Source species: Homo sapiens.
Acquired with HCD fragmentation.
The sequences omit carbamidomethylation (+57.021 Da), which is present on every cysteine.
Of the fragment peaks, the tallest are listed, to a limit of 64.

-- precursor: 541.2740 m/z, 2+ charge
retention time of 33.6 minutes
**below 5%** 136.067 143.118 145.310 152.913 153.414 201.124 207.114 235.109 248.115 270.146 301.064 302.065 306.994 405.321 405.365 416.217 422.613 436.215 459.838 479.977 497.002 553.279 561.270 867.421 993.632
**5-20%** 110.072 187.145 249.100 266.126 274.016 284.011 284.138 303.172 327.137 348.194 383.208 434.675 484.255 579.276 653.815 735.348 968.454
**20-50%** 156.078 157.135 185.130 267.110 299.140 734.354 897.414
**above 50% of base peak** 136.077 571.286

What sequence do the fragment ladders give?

Neutral mass 1080.533 Da (precursor m/z 541.2740, 2+).

Here is the y series, read from the C-terminus and starting from water plus a proton (19.018):
y1 156.078: +137.060 = H
y2 284.138: +128.060 = Q
y3 383.208: +99.070 = V
y4 484.255: +101.047 = T
y5 571.286: +87.031 = S
y6 734.354: +163.068 = Y
y7 897.414: +163.060 = Y
y8 968.454: +71.040 = A
Intact peptide (MH+) less the final y ion: 113.09 = L/I

b ladder from the N-terminus, baseline proton = 1.007:
b2 185.130: +184.123 = perhaps A + L/I (order unknown)
b3 348.194: +163.064 = Y

Result: LAYYSTVQH, 1080.524 Da (calculated). The mass differences alone cannot distinguish L from I.

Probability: 0.99
Identified fragments:
- 136.077: imm(Y)
- 571.286: y5
- 734.354: y6
- 299.140: int YY-CO
- 185.130: b2
- 157.135: a2
- 897.414: y7
- 156.078: y1
- 267.110: y2-NH3
- 284.138: y2
- 348.194: b3
- 266.126: y2-H2O
- 968.454: y8
- 484.255: y4
- 327.137: int YY
- 110.072: imm(H)
- 383.208: y3
- 553.279: y5-H2O
- 207.114: int AY-CO
- 235.109: int AY
- 416.217: int STVQ
- 201.124: int TV